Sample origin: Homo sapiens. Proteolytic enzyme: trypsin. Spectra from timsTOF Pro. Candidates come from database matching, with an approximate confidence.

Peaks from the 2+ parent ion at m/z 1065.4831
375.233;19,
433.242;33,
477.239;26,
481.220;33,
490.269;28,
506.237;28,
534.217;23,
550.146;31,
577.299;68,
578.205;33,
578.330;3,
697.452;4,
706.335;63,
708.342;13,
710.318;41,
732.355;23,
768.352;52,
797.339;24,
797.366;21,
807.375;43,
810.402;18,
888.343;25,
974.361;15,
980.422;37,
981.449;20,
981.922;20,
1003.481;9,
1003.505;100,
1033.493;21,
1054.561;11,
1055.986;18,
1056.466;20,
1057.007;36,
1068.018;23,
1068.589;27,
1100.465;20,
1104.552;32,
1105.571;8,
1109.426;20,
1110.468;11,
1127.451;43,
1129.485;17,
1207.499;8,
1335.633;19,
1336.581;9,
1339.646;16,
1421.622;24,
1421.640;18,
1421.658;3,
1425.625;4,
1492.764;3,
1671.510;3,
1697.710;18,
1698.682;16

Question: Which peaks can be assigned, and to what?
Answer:
| m/z | ion |
|---|---|
| 375.23 | y3 |
| 490.27 | y4 |
| 577.30 | y5 |
| 706.34 | y6 |
| 807.38 | y7 |
| 1003.51 | y9 |
| 1104.55 | y10 |
| 1421.64 | y13 |
| 1697.71 | y15 |
| 980.42 | y17(2+) |
| 433.24 | b4 |
| 1127.45 | b10 |
| 732.36 | b7-CH4SO |
| 1109.43 | b10-H2O |
| 1056.47 | p-H2O(2+) |

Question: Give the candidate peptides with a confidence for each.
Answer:
1. GIYVM(+15.99)ESDDTPVTESDLSR (0.99)

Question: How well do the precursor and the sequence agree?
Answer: The calculated value is m/z 1065.4808, and the resulting error is +2.2 ppm.

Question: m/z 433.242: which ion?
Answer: The peak at m/z 433.242 is b4: the first 4 residues (GIYV), charge 1+.

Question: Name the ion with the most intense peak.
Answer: What appears at m/z 1003.505 is y9, namely the last 9 residues (PVTESDLSR), charge 1+.

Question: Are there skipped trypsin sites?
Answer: None present.